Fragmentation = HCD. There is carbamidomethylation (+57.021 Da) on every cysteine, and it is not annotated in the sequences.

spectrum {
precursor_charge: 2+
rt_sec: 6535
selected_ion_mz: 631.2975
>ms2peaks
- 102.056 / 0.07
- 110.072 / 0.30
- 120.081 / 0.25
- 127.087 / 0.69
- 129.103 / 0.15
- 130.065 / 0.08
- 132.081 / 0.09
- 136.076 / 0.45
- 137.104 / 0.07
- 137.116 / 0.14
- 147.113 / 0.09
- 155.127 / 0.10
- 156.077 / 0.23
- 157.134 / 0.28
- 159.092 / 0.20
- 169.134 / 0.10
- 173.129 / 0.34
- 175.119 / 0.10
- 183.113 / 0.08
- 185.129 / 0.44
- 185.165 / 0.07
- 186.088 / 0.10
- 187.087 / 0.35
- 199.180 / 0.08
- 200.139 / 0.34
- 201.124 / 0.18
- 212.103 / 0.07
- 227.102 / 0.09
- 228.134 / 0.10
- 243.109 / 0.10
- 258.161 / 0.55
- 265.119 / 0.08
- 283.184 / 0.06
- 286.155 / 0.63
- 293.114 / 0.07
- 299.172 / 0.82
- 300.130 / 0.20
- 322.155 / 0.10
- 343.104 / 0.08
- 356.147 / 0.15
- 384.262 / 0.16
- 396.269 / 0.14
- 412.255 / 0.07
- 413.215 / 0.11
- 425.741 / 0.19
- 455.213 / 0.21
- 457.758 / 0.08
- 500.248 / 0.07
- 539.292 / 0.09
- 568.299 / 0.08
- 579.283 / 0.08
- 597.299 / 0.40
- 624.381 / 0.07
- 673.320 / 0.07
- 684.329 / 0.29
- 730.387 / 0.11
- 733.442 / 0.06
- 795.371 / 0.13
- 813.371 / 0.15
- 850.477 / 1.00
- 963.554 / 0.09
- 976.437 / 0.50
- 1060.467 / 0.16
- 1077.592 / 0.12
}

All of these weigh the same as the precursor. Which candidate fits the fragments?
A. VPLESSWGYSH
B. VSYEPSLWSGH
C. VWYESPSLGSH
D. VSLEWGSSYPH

Candidate C. Matching b and y ions: 2 for A, 2 for B, 10 for C and 1 for D.

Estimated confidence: 0.99
Marked peaks: 286.155 is b2, 258.161 is a2, 976.437 is y9, 136.076 is immonium Y, 597.299 is y6, 110.072 is immonium H, 684.329 is y7, 156.077 is y1, 159.092 is immonium W, 300.130 is y3, 813.371 is y8, 795.371 is y8-H2O, 413.215 is y4, 243.109 is y2, 579.283 is y6-H2O, 102.056 is immonium E, 500.248 is y5